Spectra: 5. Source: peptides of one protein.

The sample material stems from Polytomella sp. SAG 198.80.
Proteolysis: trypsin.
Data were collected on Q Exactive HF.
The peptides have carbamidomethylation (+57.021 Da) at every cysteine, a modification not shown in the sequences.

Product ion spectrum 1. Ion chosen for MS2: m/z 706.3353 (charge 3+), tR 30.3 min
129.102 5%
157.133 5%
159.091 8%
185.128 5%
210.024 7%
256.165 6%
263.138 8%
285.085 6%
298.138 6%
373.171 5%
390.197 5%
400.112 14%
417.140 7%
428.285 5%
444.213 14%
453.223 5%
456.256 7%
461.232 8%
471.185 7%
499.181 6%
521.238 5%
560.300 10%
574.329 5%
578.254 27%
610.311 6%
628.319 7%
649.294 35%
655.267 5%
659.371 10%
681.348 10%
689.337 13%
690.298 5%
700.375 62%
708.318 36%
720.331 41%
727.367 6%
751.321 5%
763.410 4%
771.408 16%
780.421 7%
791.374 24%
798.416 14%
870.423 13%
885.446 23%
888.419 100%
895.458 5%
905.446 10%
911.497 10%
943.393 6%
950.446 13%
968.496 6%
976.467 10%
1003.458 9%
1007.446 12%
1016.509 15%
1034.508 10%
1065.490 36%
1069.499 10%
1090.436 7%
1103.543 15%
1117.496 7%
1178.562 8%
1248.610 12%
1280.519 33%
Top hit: ALAAATEAVMANDPAAAGMNEK (very high, 99%)
Matched peaks: 390.197 y(3); 521.238 y(4); 578.254 y(5); 649.294 y(6); 720.331 y(7); 791.374 y(8); 888.419 y(9); 1003.458 y(10); 1117.496 y(11); 185.128 b(2); 256.165 b(3); 628.319 b(7); 129.102 y(1)-H2O; 373.171 y(3)-NH3; 870.423 y(9)-H2O; 610.311 b(7)-H2O; 681.348 b(8)-H2O; 780.421 b(9)-H2O; 157.133 a(2)

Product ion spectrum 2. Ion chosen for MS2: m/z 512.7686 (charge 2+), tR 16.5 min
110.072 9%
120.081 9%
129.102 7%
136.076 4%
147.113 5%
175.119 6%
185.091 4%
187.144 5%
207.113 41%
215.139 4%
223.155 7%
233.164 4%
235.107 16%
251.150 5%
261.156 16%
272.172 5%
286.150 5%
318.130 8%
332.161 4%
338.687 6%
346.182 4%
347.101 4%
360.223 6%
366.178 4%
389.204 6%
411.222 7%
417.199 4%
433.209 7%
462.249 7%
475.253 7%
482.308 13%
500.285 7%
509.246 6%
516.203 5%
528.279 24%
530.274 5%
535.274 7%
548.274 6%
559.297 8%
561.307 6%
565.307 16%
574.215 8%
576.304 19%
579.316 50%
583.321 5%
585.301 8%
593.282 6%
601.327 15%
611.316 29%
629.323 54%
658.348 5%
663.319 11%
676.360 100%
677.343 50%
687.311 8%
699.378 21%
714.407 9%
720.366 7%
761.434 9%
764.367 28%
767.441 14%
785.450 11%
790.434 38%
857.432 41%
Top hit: SFITTDVNK (very high, 99%)
Matched peaks: 147.113 y(1); 261.156 y(2); 360.223 y(3); 475.253 y(4); 576.304 y(5); 677.343 y(6); 790.434 y(7); 235.107 b(2); 129.102 y(1)-H2O; 207.113 a(2); 318.130 internal TTD; 417.199 internal TTDV; 120.081 immonium F

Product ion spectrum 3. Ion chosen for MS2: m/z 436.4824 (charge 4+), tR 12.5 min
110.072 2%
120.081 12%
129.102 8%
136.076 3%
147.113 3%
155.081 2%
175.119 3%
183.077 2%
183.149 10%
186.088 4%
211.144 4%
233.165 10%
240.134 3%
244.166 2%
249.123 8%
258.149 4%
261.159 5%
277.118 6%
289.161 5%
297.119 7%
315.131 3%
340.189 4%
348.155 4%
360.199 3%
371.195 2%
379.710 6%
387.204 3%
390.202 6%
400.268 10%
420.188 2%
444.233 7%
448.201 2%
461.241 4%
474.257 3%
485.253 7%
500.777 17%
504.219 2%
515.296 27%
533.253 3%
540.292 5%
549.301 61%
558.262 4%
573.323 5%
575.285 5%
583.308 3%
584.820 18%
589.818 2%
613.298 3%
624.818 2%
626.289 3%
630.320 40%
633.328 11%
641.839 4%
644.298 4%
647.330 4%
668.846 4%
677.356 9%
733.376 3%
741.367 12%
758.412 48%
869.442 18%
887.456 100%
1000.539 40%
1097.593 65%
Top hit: IFEANAPIEKDDRPK (very high, 99%)
Matched peaks: 147.113 y(1); 244.166 y(2); 400.268 y(3); 515.296 y(4); 258.149 y(4)^2; 630.320 y(5); 758.412 y(6); 379.710 y(6)^2; 887.456 y(7); 444.233 y(7)^2; 1000.539 y(8); 500.777 y(8)^2; 1097.593 y(9); 549.301 y(9)^2; 584.820 y(10)^2; 641.839 y(11)^2; 677.356 y(12)^2; 261.159 b(2); 390.202 b(3); 461.241 b(4); 575.285 b(5); 129.102 y(1)-H2O; 613.298 y(5)-NH3; 371.195 y(6)-NH3^2; 869.442 y(7)-H2O; 540.292 y(9)-H2O^2; 633.328 y(11)-NH3^2; 668.846 y(12)-NH3^2; 733.376 y(13)-NH3^2; 558.262 b(5)-NH3; 741.367 b(13)-H2O^2; 233.165 a(2); 183.149 internal PI-CO; 186.088 internal AN; 211.144 internal PI; 249.123 internal FE-CO; 277.118 internal FE; 297.119 internal EAN-H2O; 315.131 internal EAN; 340.189 internal PIE; 348.155 internal FEA; 583.308 internal PIEKD; 120.081 immonium F

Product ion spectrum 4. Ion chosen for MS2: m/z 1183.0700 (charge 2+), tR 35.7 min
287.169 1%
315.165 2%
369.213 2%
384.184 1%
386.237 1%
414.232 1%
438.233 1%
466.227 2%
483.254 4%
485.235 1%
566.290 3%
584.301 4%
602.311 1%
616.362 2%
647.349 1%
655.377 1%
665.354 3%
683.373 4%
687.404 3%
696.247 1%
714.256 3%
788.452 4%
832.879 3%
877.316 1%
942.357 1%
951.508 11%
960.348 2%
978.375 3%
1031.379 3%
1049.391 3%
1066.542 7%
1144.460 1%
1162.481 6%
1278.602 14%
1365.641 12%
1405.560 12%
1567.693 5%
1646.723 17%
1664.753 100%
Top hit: GTGVVTSVPSDSPDDYTALQDLK (very high, 99%)
Matched peaks: 616.362 y(5); 687.404 y(6); 788.452 y(7); 951.508 y(8); 1066.542 y(9); 1278.602 y(11); 1365.641 y(12); 1567.693 y(14); 1664.753 y(15); 832.879 y(15)^2; 315.165 b(4); 414.232 b(5); 602.311 b(7); 1646.723 y(15)-H2O; 584.301 b(7)-H2O; 683.373 b(8)-H2O; 287.169 a(4); 386.237 a(5)

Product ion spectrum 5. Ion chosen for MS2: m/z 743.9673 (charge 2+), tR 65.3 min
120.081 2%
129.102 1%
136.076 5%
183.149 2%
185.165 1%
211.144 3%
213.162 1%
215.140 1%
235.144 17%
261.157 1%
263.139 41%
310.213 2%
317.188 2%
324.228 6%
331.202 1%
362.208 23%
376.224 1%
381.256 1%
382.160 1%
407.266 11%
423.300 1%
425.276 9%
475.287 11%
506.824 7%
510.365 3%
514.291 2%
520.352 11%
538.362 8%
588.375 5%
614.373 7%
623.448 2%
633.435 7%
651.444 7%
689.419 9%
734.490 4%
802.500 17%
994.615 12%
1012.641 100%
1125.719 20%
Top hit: VYVLPLLTILTNK (very high, 99%)
Matched peaks: 261.157 y(2); 588.375 y(5); 689.419 y(6); 802.500 y(7); 506.824 y(9)^2; 263.139 b(2); 362.208 b(3); 475.287 b(4); 1012.641 b(9); 1125.719 b(10); 129.102 y(1)-H2O; 994.615 b(9)-H2O; 235.144 a(2); 183.149 internal LP-CO; 185.165 internal VL-CO; 211.144 internal LP; 213.162 internal VL; 215.140 internal LT; 310.213 internal VLP; 324.228 internal LPL; 376.224 internal YVL; 423.300 internal VLPL; 425.276 internal PLLT; 538.362 internal PLLTI; 651.444 internal PLLTIL; 136.076 immonium Y

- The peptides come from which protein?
  leucine--tRNA ligase (PPAR00522_LOCUS6220, A0A7S0UUZ6, Polytomella parva).

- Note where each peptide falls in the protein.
  IFEANAPIEKDDRPK (33-47), SFITTDVNK (212-220), VYVLPLLTILTNK (380-392), GTGVVTSVPSDSPDDYTALQDLK (393-415), ALAAATEAVMANDPAAAGMNEK (1006-1027).

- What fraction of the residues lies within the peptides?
  Covered residues: 82/1124 (7%).